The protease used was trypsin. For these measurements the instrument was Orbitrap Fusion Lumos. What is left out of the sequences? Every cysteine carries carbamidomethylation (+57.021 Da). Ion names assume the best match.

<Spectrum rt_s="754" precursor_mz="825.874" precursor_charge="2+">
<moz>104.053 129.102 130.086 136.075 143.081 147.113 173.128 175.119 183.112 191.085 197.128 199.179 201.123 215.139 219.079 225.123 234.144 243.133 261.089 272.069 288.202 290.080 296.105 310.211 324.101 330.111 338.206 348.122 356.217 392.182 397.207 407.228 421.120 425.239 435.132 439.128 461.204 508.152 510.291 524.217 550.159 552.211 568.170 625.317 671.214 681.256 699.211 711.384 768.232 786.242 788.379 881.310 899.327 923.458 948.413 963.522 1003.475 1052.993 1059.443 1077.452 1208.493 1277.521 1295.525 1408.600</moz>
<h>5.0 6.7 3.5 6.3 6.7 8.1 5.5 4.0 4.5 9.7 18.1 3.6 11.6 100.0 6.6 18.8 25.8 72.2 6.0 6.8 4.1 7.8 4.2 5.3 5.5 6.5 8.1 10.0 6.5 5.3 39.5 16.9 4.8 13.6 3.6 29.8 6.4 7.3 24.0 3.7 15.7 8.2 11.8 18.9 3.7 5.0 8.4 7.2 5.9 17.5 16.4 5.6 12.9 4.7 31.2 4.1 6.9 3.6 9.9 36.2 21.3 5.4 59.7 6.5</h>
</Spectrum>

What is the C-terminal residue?
The residue is lysine (K).

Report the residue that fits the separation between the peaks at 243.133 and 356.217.
The observed gap, 113.084, agrees with the residue mass of leucine or isoleucine (L/I), 113.084.

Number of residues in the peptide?
It contains 13 residues.

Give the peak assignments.
104.053 -> M immonium; 129.102 -> y1-H2O; 130.086 -> y1-NH3; 136.075 -> Y immonium; 147.113 -> y1; 173.128 -> IS-CO internal; 183.112 -> IS-H2O internal; 191.085 -> SM-CO internal; 201.123 -> IS internal; 215.139 -> a2; 219.079 -> SM internal; 225.123 -> b2-H2O; 234.144 -> y2; 243.133 -> b2; 261.089 -> ME internal; 272.069 -> EC-H2O internal; 290.080 -> EC internal; 296.105 -> CY-CO internal; 324.101 -> CY internal; 330.111 -> SME-H2O internal; 338.206 -> b3-H2O; 348.122 -> SME internal; 356.217 -> b3; 392.182 -> YDI internal; 397.207 -> y3; 421.120 -> MEC internal; 425.239 -> b4-H2O; 439.128 -> CYD internal; 461.204 -> ISME internal; 508.152 -> SMEC internal; 510.291 -> y4; 552.211 -> CYDI internal; 568.170 -> ECYD internal; 625.317 -> y5; 788.379 -> y6; 948.413 -> y7; 1059.443 -> y8-H2O; 1077.452 -> y8; 1208.493 -> y9; 1277.521 -> y10-H2O; 1295.525 -> y10; 1408.600 -> y11

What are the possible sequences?
ELISMECYDIYSK
Certainty: secure, 99%

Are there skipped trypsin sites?
No missed sites.